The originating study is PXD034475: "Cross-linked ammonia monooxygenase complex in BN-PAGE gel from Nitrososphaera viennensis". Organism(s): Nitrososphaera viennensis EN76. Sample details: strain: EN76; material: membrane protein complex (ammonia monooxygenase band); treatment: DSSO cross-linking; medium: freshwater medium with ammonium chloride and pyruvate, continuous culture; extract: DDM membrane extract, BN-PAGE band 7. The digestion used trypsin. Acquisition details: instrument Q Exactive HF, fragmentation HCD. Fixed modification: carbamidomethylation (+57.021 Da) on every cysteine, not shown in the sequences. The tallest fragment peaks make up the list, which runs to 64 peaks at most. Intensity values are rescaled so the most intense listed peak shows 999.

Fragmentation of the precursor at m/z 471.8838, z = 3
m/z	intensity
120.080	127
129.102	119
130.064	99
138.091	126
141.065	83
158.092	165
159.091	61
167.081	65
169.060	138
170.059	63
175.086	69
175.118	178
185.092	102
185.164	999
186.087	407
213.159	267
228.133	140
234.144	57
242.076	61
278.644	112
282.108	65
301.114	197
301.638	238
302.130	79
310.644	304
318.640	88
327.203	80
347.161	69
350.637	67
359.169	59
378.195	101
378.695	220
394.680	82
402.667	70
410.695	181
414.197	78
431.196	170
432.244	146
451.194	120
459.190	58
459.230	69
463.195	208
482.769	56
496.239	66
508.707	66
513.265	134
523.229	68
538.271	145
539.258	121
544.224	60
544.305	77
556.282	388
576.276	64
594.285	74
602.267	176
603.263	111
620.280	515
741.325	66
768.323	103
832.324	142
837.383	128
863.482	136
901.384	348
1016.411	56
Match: VLNADPS(-18.01)DPM(+15.99)NSR
ID confidence: about even
Runners-up: VLNADPSD(-18.01)PM(+15.99)NSR - less likely
Protein match: Uncharacterized protein (NVIE_1457, A0A060HQ44)
Protein's organism: Nitrososphaera viennensis
Observed mass: 1412.630 Da
Identified fragments for the leading candidate:
m/z 158.092: y(1)-NH3
m/z 167.081: internal-PS(-18.01)
m/z 175.118: y(1)
m/z 185.164: a(2)
m/z 186.087: internal-NA
m/z 213.159: b(2)
m/z 228.133: internal-LN
m/z 278.644: y(5)-CH4SO++
m/z 282.108: internal-DPS(-18.01)
m/z 301.114: internal-NAD
m/z 301.638: y(5)-H2O++
m/z 302.130: y(5)-NH3++
m/z 310.644: y(5)++
m/z 327.203: b(3)
m/z 359.169: y(3)-NH3
m/z 402.667: y(7)++
m/z 414.197: internal-LNAD
m/z 451.194: y(8)++
m/z 459.230: y(4)-CH4SO
m/z 496.239: b(5)-NH3
m/z 508.707: y(9)++
m/z 513.265: b(5)
m/z 523.229: y(4)
m/z 544.224: y(10)++
m/z 556.282: y(5)-CH4SO
m/z 602.267: y(5)-H2O
m/z 620.280: y(5)
m/z 837.383: y(8)-CH4SO
m/z 901.384: y(8)
m/z 1016.411: y(9)